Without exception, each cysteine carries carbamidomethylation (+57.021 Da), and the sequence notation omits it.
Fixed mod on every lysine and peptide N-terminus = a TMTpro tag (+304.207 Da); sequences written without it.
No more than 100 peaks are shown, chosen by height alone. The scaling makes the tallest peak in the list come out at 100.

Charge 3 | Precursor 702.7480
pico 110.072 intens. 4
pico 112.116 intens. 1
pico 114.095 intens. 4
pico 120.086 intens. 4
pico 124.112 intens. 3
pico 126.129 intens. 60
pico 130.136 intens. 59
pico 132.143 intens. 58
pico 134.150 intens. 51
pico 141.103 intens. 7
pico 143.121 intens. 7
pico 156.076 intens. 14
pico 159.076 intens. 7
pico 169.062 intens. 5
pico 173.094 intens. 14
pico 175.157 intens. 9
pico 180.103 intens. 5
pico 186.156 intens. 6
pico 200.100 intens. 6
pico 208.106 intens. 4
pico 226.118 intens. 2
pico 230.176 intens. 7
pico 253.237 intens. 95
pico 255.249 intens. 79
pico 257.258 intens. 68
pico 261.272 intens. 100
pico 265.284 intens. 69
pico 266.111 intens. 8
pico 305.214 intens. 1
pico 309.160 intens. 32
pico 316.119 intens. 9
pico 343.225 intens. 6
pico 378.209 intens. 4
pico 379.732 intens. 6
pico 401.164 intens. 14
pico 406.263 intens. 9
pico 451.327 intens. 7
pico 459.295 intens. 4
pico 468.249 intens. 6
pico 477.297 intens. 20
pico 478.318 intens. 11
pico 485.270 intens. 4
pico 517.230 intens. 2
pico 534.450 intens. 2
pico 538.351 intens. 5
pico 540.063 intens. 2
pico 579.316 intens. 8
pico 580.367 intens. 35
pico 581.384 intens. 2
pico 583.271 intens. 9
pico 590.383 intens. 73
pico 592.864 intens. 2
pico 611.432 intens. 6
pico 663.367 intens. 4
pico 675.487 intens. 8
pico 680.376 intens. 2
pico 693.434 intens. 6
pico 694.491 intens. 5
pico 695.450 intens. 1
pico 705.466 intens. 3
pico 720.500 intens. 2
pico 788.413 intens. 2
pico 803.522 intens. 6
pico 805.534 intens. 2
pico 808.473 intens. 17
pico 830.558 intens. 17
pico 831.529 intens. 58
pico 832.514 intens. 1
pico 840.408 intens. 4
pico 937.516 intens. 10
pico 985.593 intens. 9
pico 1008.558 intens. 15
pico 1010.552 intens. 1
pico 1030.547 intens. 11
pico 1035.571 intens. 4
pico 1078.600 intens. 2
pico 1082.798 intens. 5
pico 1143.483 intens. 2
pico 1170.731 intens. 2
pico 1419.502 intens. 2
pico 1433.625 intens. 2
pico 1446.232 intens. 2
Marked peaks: 126.129 (reporter), 130.136 (reporter), 132.143 (reporter), 134.150 (reporter), 305.214 (whole tag), 406.263 (b1), 451.327 (y1), 459.295 (b2-H2O), 468.249 (internal-PGIAE), 477.297 (b2), 580.367 (y2), 583.271 (internal-PGIAED), 590.383 (b3), 693.434 (y3), 808.473 (y4), 831.529 (b5), 937.516 (y5), 985.593 (b7), 1008.558 (y6)
Proposed sequence: TAILQPGIAEDLEK, almost certain, 99%
Modifications: only the fixed ones | Explained intensity: 41% | Cleavages seen: 11 of 13 | Observed mass: 2105.222 Da | Stretches of unproven order: L4-Q5, P6-G7

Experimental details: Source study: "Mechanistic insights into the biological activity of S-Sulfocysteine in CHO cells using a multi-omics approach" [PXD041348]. organism=Cricetulus griseus. Experimental condition: run type: fraction series; strain: CHO-K1 GS; material: cells; extract: tryptic peptides, high pH reversed-phase fraction; fraction: fraction 2. Enzymatic digestion was performed using trypsin. Instrument: timsTOF Pro.